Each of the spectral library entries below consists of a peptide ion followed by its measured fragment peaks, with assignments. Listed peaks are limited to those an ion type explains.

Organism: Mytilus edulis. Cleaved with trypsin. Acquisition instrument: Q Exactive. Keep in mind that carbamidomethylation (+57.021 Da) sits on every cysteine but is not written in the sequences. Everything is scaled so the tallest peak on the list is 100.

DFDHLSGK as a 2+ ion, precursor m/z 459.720
84.081 87 immonium K-NH3
86.097 100 immonium L/I
88.039 16 a(1)
101.107 4 immonium K
110.071 44 immonium H
120.081 52 immonium F
129.102 88 y(1)-H2O
130.086 46 y(1)-NH3
147.113 60 y(1)
186.123 8 y(2)-H2O
204.134 15 y(2)
235.107 77 a(2)
240.134 8 int LSG-H2O
258.143 19 int LSG
263.101 9 b(2)
271.157 9 y(5)++
291.166 24 y(3)
338.181 10 int HLS
366.175 12 int DHL
402.206 10 y(7)++
404.250 19 y(4)
451.204 3 parent-NH3++
487.191 8 a(4)
515.186 11 b(4)
541.310 14 y(5)
600.274 3 a(5)
628.280 4 b(5)
638.327 4 y(6)-H2O
656.333 22 y(6)
772.330 3 b(7)
Posterior probability: 0.99